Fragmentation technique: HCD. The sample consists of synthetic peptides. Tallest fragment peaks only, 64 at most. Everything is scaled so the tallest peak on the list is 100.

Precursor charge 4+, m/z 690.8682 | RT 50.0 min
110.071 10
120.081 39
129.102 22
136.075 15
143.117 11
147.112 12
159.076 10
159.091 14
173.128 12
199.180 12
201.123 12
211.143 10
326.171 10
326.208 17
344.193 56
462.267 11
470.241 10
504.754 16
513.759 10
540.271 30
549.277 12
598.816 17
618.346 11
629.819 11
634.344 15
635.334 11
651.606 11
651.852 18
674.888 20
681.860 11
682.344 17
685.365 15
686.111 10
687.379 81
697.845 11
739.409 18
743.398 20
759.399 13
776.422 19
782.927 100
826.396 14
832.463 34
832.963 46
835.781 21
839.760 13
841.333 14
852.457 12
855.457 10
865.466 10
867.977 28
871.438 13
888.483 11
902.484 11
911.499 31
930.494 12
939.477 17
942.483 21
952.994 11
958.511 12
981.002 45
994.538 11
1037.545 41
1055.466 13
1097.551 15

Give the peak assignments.
- 110.071: immonium H
- 159.076: b2
- 173.128: internal LS-CO
- 201.123: internal LS
- 211.143: internal LP
- 344.193: y6++
- 462.267: y4
- 470.241: b9++
- 504.754: b10-H2O++
- 513.759: b10++
- 540.271: b11-H2O++
- 549.277: b11++
- 598.816: b12++
- 618.346: y11++
- 635.334: b18+++
- 674.888: y12++
- 687.379: y6
- 697.845: b14-H2O++
- 739.409: y13++
- 782.927: y14++
- 826.396: b8
- 832.463: y15++
- 832.963: y15++ isotope
- 835.781: y23+++
- 867.977: y16++
- 902.484: y17-H2O++
- 911.499: y17++
- 939.477: b9
- 981.002: b19++
- 994.538: y9
- 1037.545: b20++
- 1097.551: b11

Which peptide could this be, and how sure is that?
- TGPPSKEELSAVSELLQHGLPQISSR, near certain

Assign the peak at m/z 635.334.
The ion b18+++ accounts for m/z 635.334: the first 18 residues (TGPPSKEELSAVSELLQH), charge 3+.

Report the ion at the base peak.
What appears at m/z 782.927 is y14++, namely the last 14 residues (SELLQHGLPQISSR), charge 2+.

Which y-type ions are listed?
y4, y6, y9, y11, y12, y13, y14, y15, y16, y17 and y23.